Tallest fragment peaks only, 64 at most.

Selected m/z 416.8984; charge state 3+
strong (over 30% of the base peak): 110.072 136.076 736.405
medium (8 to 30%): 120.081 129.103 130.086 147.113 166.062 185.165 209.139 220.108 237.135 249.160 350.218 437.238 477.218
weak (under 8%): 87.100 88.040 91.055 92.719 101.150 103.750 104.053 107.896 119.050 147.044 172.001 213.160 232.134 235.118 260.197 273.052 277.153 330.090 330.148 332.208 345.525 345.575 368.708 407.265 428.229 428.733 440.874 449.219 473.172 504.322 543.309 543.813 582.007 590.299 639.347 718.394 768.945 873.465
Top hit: YIVHPTMFIK
Confidence in the match: 99%
Could also be: none close
Mods: none | Theoretical neutral mass: 1247.6737 Da | Precursor error: -0.2 ppm | Intensity explained: 82% | Bond coverage: 8 of 9 | From protein: Rho GTPase-activating protein 1 (ARHGAP1, Q07960) | Residues: 159-168 | Measured neutral mass: 1247.673 Da | Order taken from the database: T6-M7
Fragment matches: 104.053: M immonium; 110.072: H immonium; 120.081: F immonium; 129.103: y1-H2O; 130.086: y1-NH3; 136.076: Y immonium; 147.113: y1; 185.165: int(IV-CO); 209.139: int(VH-CO); 213.160: int(IV); 235.118: int(HP); 237.135: int(VH); 249.160: a2; 260.197: y2; 277.153: b2; 330.148: int(PTM); 350.218: int(IVH); 368.708: y6²⁺; 407.265: y3; 428.229: y7-H2O²⁺; 437.238: y7²⁺; 477.218: int(PTMF); 543.309: y9²⁺; 543.813: y9²⁺ isotope; 590.299: int(PTMFI); 639.347: y5; 718.394: y6-H2O; 736.405: y6; 873.465: y7

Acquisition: The sample under study is from Homo sapiens. Recorded for this sample: run type: fraction series; strain: Hep3B; material: cells; health: hepatocellular carcinoma; method: Q Exactive, data-dependent LC-MS/MS; fraction: fraction 18. Ions fragmented via HCD.